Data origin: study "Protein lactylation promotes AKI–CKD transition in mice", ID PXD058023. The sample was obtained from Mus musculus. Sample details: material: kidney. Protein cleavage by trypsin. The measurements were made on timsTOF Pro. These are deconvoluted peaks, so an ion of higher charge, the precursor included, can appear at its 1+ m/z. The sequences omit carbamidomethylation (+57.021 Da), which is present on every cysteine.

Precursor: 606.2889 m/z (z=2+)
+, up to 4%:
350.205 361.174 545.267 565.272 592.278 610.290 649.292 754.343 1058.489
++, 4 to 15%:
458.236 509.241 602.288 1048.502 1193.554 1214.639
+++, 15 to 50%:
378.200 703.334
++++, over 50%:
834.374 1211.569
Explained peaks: 458.236 y4, 545.267 y5, 602.288 y6, 703.334 y7, 834.374 y8, 1048.502 y9, 378.200 b2, 509.241 b3, 610.290 b4, 754.343 b6, 361.174 b2-NH3, 592.278 b4-H2O, 350.205 a2, 1211.569 p
Candidates:
* YK[+86.0368]MTGSPADR - 90%
Modified residues: hydroxyisobutyrylation on K2
Precursor mass error: -1.6 ppm
Matched intensity: 93%
Backbone bonds with an ion: 6 of 9
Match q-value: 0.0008
Protein match: Meprin A subunit alpha (Mep1a, P28825)
Stretches of unproven order: P7-R10